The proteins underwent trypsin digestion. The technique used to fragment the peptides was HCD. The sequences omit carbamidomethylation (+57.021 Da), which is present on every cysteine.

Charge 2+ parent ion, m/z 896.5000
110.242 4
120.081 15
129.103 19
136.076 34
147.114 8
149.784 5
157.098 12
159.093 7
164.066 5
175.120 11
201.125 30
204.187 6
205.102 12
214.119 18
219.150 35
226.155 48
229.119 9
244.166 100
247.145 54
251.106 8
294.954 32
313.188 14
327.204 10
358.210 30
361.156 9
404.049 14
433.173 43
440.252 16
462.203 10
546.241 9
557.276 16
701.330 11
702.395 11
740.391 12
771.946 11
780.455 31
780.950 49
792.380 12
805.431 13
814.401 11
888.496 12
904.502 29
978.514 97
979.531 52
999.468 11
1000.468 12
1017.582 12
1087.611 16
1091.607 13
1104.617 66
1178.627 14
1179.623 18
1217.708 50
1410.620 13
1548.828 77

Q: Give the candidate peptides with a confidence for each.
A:
1) TMQTLLSLVRQYNPK - 0.90

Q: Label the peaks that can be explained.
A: y1-H2O (129.10), immonium Y (136.08), y1 (147.11), LS internal (201.13), a2 (205.10), y2-H2O (226.16), y2 (244.17), y3 (358.21), b3 (361.16), b4 (462.20), b5-H2O (557.28), y13-NH3 2+ (771.95), y13 2+ (780.46), y13 2+ isotope (780.95), y6 (805.43), b8 (888.50), y7 (904.50), y8 (1017.58), y9-NH3 (1087.61), y9 (1104.62), y10 (1217.71), b13 (1548.83)

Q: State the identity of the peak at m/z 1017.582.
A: That peak, m/z 1017.582, is y8: the last 8 residues (LVRQYNPK), charge 1+.